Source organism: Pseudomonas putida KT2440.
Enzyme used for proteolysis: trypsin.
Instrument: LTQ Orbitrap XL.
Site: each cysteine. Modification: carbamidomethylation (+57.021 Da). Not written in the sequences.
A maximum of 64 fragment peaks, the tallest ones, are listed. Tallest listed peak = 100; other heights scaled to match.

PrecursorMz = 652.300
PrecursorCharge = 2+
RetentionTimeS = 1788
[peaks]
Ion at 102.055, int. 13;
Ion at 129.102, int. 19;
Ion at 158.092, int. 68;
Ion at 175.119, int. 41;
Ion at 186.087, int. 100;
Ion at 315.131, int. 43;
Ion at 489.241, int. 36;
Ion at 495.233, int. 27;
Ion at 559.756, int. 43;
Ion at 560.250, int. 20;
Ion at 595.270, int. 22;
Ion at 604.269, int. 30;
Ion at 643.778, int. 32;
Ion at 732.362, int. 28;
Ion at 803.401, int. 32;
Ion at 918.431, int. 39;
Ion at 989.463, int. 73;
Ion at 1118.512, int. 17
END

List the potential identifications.
NAEADAKDAQDR, probability 0.99

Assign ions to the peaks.
y1 175.119
y4 489.241
y5 604.269
y6 732.362
y7 803.401
y8 918.431
y9 989.463
y9^2 495.233
y10 1118.512
y10^2 559.756
y11^2 595.270
b2 186.087
b3 315.131
a2 158.092
prec-NH3^2 643.778
immonium E 102.055

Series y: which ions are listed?
y1, y4, y5, y6, y7, y8, y9, y10 and y11.